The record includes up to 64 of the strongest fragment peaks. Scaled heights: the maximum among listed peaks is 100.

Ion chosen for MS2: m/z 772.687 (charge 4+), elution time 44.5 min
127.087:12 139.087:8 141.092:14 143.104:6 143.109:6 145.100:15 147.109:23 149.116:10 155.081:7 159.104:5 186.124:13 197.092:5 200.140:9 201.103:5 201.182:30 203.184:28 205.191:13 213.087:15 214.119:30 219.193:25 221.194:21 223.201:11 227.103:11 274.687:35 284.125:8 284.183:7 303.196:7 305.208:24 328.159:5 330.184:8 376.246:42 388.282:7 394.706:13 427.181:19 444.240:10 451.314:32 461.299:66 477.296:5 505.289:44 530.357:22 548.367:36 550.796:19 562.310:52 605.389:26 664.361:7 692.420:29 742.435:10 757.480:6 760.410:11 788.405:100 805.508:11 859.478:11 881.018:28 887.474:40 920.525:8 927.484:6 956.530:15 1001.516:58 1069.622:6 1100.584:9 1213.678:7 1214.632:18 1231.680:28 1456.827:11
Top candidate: [+304.2054]-AEGPEVNVNLPK[+304.2054]PDVDLSGPK[+304.2054]
P(correct): 99%
Alternative assignments: n/a
Calculated mass: 3086.7380 Da; Matched intensity: 67%; Cleavages seen: 16 of 20; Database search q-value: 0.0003; Precursor neutral mass: 3086.719 Da; Order not fixed by the main ion series: P4-E5, P11-K12, P13-V15
Fragment annotation: y1 at 451.314 | y2 at 548.367 | y2²⁺ at 274.687 | y3 at 605.389 | y3²⁺ at 303.196 | y4 at 692.420 | y5 at 805.508 | y6 at 920.525 | y9 at 1231.680 | y11²⁺ at 881.018 | b1 at 376.246 | b2 at 505.289 | b3 at 562.310 | b5 at 788.405 | b6 at 887.474 | b7 at 1001.516 | b8 at 1100.584 | b9 at 1214.632 | y2-H2O at 530.357 | a2 at 477.296 | a5 at 760.410 | a6 at 859.478 | int GP-CO at 127.087 | int GP at 155.081 | int VN-CO at 186.124 | int PD at 213.087 | int VN at 214.119 | int PE at 227.103 | int NVN at 328.159 | int PDVD at 427.181 | int PK[+304.2054]PD at 742.435 | int NLPK[+304.2054] at 757.480 | int PK[+304.2054]PDVD at 956.530 | tag ion at 305.208

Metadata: Organism(s): Capra hircus. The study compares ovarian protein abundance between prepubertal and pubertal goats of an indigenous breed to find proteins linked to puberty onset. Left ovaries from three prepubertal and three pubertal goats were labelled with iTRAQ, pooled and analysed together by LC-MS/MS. Proteins were proteolysed with trypsin. Measured on Q Exactive HF.